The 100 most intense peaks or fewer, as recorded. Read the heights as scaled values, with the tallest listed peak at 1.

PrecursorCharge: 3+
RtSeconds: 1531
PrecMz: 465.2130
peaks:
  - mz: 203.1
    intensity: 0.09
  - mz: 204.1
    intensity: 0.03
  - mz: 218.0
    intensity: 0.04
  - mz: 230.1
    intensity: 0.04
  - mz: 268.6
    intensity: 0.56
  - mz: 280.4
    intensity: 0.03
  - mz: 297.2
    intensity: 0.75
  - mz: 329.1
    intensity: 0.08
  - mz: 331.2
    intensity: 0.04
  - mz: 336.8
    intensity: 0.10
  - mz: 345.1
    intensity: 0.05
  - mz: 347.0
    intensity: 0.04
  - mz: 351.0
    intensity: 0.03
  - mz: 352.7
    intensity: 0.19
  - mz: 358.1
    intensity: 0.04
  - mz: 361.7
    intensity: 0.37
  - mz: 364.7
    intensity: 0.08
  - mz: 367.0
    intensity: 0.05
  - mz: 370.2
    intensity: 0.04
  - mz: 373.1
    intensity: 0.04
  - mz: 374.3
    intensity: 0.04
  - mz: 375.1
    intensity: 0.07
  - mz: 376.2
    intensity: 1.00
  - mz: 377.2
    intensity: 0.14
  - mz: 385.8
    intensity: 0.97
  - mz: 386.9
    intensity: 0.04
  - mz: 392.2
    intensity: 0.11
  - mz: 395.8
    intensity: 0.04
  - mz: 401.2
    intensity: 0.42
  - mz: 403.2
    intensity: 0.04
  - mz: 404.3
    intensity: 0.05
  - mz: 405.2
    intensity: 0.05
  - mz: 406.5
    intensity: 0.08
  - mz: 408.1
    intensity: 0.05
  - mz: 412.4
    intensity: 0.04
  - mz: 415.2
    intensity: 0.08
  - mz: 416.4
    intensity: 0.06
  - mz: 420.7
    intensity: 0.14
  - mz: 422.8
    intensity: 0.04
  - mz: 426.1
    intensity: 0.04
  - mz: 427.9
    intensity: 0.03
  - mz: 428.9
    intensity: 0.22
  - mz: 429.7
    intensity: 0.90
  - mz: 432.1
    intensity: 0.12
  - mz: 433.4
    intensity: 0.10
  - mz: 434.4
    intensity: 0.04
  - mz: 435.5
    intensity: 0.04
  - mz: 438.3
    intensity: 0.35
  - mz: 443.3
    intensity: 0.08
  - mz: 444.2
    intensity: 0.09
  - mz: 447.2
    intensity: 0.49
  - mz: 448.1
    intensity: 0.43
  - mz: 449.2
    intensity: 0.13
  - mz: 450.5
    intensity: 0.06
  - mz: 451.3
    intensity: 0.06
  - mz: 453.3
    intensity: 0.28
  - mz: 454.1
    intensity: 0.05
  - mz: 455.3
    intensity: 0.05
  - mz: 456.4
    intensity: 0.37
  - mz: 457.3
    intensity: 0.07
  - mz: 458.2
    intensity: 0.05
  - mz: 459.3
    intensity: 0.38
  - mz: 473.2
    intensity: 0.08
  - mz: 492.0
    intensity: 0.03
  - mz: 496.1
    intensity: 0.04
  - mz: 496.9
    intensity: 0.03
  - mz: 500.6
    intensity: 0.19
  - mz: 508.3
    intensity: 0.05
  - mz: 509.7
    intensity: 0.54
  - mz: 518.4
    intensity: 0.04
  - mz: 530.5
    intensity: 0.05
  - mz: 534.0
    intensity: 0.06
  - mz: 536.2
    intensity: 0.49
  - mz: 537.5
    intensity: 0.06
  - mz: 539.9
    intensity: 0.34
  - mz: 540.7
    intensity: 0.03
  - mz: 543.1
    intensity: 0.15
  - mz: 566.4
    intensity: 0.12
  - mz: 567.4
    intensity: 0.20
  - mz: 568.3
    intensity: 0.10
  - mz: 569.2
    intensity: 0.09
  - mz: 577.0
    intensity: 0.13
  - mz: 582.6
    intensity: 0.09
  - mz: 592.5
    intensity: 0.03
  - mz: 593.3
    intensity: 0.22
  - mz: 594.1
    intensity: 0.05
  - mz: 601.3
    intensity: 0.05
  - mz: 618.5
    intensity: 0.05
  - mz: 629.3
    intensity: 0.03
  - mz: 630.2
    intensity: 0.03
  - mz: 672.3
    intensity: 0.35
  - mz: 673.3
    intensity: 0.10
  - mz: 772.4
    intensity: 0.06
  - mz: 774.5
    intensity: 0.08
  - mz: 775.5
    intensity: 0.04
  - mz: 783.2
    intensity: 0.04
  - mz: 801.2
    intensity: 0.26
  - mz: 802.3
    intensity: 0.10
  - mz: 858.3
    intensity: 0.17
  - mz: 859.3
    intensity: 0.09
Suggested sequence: HEEFEEGC[Carbamidomethyl]K[TMT6plex]
Confidence in the match: confident, 99%
Formula: C56[13C]4H89N14[15N]O21S; Precursor error: -0.8 ppm; Intensity explained: 51%; Measured neutral mass: 1392.617 Da; Order taken from the database: H1-F4
Ion assignments:
y2²⁺ 268.6
y3²⁺ 297.2
b5²⁺ 336.8
y4-H2O²⁺ 352.7
y4²⁺ 361.7
y1 376.2
y1 M+1 377.2
b6-H2O²⁺ 392.2
b6²⁺ 401.2
b7-H2O²⁺ 420.7
y5²⁺ 426.1
b7²⁺ 429.7
prec-H2O³⁺ 459.3
b8-H2O²⁺ 500.6
b8²⁺ 509.7
y2 536.2
b4 543.1
y3 593.3
y3 M+1 594.1
b5 672.3
b5 M+1 673.3
b6 801.2
b6 M+1 802.3
b7 858.3
b7 M+1 859.3

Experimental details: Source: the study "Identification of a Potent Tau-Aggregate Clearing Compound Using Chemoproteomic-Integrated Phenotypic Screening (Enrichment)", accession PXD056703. The sample was prepared from Homo sapiens. Experimental condition: strain: SH-SY5Y; material: cell lysate; extract: streptavidin enrichment of probe-labelled proteins. The proteins underwent trypsin digestion. Mass spectrometer Orbitrap Fusion Lumos, fragmentation CID. Fragment tolerance: 0.5 m/z.